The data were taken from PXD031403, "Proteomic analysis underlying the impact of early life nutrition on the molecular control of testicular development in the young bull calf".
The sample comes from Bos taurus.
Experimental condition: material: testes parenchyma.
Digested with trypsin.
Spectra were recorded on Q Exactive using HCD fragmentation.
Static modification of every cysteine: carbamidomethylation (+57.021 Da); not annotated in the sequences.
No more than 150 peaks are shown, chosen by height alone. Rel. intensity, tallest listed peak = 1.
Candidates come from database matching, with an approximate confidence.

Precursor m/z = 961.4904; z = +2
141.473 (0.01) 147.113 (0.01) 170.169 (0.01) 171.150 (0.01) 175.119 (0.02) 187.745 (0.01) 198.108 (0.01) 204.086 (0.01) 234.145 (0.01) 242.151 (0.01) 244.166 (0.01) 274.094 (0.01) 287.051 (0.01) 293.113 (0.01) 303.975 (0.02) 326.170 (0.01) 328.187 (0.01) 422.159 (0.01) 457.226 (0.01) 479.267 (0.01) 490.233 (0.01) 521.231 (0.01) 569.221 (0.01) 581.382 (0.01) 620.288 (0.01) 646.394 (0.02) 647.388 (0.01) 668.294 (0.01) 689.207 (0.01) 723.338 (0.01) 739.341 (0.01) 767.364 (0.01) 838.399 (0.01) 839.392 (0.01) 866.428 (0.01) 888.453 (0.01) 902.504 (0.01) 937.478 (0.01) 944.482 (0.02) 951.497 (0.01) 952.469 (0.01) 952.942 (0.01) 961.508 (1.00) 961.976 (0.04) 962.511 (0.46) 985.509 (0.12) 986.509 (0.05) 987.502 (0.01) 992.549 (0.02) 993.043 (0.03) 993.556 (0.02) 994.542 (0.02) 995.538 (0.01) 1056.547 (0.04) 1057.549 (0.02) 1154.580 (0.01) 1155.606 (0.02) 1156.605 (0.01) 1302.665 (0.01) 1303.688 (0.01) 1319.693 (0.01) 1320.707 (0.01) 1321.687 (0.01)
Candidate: VVEEYFVAPPGNISWSK
Confidence: very strong, 99%
Modified residues: none | Calculated monoisotopic mass: 1920.9622 Da | Explained intensity: 16% | Bonds covered: 9 of 16 | Protein: Glutamyl-tRNA(Gln) amidotransferase subunit C, mitochondrial (GATC, Q2KIF1)
Identified fragments: {"147.113": "y1", "171.150": "a2", "234.145": "y2", "293.113": "int. EY", "328.187": "b3", "457.226": "b4", "490.233": "y4-NH3", "569.221": "int. EEYF", "620.288": "b5", "767.364": "b6", "866.428": "b7", "888.453": "y8", "937.478": "b8", "952.469": "precursor-H2O 2+", "985.509": "y9", "986.509": "y9 M+1", "1056.547": "y10", "1057.549": "y10 M+1", "1155.606": "y11", "1156.605": "y11 M+1", "1302.665": "y12"}